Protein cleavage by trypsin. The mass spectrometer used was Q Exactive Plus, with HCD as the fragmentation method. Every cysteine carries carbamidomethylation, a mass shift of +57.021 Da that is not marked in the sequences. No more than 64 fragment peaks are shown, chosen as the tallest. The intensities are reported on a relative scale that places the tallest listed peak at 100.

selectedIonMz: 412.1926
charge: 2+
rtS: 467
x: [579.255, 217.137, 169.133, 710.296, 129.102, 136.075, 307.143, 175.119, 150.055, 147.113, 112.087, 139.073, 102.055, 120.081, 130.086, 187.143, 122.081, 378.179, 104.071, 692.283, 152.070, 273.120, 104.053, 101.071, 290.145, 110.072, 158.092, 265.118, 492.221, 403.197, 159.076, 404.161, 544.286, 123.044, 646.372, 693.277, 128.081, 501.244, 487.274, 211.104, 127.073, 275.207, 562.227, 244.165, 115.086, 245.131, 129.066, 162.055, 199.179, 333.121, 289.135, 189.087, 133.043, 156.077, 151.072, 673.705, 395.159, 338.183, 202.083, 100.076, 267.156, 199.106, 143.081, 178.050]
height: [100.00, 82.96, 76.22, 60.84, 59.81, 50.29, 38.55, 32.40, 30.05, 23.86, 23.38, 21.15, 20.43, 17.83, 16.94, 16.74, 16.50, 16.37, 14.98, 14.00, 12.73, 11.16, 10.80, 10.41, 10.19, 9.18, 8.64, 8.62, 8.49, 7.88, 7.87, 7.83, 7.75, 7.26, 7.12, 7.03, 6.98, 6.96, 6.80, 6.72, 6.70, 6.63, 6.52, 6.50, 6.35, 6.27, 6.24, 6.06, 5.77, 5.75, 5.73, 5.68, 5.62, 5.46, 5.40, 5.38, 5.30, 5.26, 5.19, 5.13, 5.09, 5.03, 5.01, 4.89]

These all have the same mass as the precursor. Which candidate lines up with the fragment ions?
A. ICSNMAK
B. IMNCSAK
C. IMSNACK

C fits best. Looking at matched b and y ions, we get 2 for A, 4 for B and 7 for C.

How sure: 0.99
Fragment matches: 147.113: y1 | 307.143: y2 | 378.179: y3 | 492.221: y4 | 579.255: y5 | 710.296: y6 | 245.131: b2 | 129.102: y1-H2O | 130.086: y1-NH3 | 289.135: y2-H2O | 562.227: y5-NH3 | 692.283: y6-H2O | 217.137: a2 | 273.120: SNA internal | 333.121: MSN internal | 404.161: MSNA internal | 104.053: Imm-M | 133.043: Imm-C(cam)